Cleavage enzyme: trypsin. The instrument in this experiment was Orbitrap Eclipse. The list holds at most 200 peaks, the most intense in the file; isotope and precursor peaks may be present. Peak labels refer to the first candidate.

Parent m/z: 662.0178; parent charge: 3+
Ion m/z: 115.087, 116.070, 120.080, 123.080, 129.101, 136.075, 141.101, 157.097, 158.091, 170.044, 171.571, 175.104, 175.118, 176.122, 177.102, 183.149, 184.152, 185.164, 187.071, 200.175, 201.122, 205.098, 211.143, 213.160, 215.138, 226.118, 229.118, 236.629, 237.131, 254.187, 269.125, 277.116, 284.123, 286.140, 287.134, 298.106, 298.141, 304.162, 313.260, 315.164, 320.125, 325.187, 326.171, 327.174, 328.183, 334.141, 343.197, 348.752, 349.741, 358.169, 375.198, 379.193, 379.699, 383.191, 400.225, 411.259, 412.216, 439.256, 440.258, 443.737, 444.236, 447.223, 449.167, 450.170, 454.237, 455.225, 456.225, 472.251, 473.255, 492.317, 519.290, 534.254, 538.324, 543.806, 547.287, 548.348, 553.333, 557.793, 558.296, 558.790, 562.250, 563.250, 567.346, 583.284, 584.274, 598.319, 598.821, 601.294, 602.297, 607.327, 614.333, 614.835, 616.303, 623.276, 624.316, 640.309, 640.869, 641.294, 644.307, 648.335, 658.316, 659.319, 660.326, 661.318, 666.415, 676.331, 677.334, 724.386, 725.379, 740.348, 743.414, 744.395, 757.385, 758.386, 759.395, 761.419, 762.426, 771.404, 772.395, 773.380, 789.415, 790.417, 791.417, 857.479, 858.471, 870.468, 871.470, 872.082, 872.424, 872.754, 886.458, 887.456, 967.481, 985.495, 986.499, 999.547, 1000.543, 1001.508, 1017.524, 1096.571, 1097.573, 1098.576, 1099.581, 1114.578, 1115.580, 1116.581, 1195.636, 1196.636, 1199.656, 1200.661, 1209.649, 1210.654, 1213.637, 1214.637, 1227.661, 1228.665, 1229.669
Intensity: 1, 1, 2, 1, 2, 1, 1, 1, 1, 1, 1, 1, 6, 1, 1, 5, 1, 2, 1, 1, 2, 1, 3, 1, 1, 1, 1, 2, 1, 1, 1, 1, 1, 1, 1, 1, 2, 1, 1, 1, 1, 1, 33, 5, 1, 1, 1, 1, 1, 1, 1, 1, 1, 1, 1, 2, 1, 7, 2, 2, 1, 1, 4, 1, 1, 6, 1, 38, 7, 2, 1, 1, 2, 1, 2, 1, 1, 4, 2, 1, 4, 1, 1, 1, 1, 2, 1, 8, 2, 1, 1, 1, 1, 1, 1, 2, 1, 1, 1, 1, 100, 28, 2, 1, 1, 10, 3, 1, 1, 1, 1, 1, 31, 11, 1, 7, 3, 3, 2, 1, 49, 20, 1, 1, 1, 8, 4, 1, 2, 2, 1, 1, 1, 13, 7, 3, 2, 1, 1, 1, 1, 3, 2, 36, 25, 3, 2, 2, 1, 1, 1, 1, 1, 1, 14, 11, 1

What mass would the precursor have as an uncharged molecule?
The calculation (m/z − 1.00728) × 3 returns 1983.032 Da.

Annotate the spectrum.
175.118 y1
304.162 y2
375.198 y3
472.251 y4
236.629 y4++
601.294 y5
658.316 y6
757.385 y7
379.193 y7++
870.468 y8
985.495 y9
1098.576 y10
1195.636 y11
598.319 y11++
343.197 b3
547.287 b5
676.331 b6
789.415 b7
886.458 b8
443.737 b8++
999.547 b9
1114.578 b10
557.793 b10++
1227.661 b11
614.333 b11++
158.091 y1-NH3
287.134 y2-NH3
358.169 y3-NH3
454.237 y4-H2O
455.225 y4-NH3
583.284 y5-H2O
640.309 y6-H2O
641.294 y6-NH3
967.481 y9-H2O
211.143 b2-NH3
325.187 b3-H2O
326.171 b3-NH3
383.191 b4-NH3
771.404 b7-H2O
772.395 b7-NH3
1096.571 b10-H2O
1209.649 b11-H2O
200.175 a2
519.290 a5
648.335 a6
761.419 a7
858.471 a8
129.101 internal VG-CO
157.097 internal VG
177.102 internal GF-CO
185.164 internal LV-CO
187.071 internal GE
201.122 internal LD-CO
205.098 internal GF
213.160 internal LV
229.118 internal LD
277.116 internal FE
284.123 internal GEP
286.140 internal VGE
298.141 internal EPA
320.125 internal DGF
334.141 internal GFE
439.256 internal IPLD
447.223 internal GFEI
449.167 internal DGFE
538.324 internal PLDLV
120.080 imm. F
176.122 y1 13C
237.131 y4++ 13C
327.174 b3-NH3 13C
379.699 y7++ 13C
440.258 internal IPLD 13C
444.236 b8++ 13C
450.170 internal DGFE 13C
456.225 y4-NH3 13C
473.255 y4 13C
558.296 b10++ 13C
598.821 y11++ 13C
602.297 y5 13C
614.835 b11++ 13C
659.319 y6 13C
660.326 y6 13C2
677.334 b6 13C
758.386 y7 13C
759.395 y7 13C2
762.426 a7 13C
790.417 b7 13C
791.417 b7 13C2
871.470 y8 13C
887.456 b8 13C
986.499 y9 13C
1000.543 b9 13C
1097.573 b10-H2O 13C
1099.581 y10 13C
1115.580 b10 13C
1116.581 b10 13C2
1196.636 y11 13C
1210.654 b11-H2O 13C
1228.665 b11 13C
1229.669 b11 13C2

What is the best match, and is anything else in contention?
KVDGFEIPLDLVGEPAER - near certain

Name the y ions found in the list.
y1, y2, y3, y4, y5, y6, y7, y8, y9, y10 and y11.

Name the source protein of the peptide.
NAD(P)-binding domain-containing protein (KIW84_024032, A0A9D4YFR8, Pisum sativum), residues 221 to 238.